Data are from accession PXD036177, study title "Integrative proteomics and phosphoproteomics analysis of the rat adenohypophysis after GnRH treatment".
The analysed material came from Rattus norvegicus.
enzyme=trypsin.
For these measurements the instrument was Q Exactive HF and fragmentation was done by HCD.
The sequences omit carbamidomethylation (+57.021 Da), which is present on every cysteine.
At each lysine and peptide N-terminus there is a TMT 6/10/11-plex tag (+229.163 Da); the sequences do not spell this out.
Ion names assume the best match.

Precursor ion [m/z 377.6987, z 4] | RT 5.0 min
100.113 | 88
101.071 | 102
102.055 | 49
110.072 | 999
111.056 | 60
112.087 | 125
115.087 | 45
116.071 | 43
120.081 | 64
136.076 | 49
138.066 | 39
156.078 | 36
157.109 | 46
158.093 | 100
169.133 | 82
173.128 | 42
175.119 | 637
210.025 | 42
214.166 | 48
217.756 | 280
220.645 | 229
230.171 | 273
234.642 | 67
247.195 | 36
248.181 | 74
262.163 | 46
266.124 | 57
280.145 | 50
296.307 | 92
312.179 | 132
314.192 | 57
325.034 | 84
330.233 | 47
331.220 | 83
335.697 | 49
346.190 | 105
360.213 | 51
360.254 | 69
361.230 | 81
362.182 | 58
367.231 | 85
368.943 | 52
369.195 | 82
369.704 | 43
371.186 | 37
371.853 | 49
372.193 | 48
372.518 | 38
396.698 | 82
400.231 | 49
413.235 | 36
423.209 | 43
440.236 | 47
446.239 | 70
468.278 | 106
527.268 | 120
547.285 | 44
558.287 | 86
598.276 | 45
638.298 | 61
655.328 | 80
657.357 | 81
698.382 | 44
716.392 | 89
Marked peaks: 101.071 = imm Q, 110.072 = imm H, 112.087 = imm R-NH3, 120.081 = imm F, 157.109 = y1-H2O, 158.093 = y1-NH3, 175.119 = y1, 230.171 = intact tag, 234.642 = b2²⁺, 266.124 = internal HQ, 312.179 = y2, 331.220 = b1, 396.698 = y6²⁺, 423.209 = y3-NH3, 440.236 = y3, 468.278 = b2, 527.268 = y4, 638.298 = y5-NH3, 655.328 = y5, 698.382 = b4-H2O, 716.392 = b4
Shortlist:
#1 THTFHQSQHR, 99%
Modified residues: only the fixed ones
Precursor error: +0.9 ppm
Intensity explained: 54%
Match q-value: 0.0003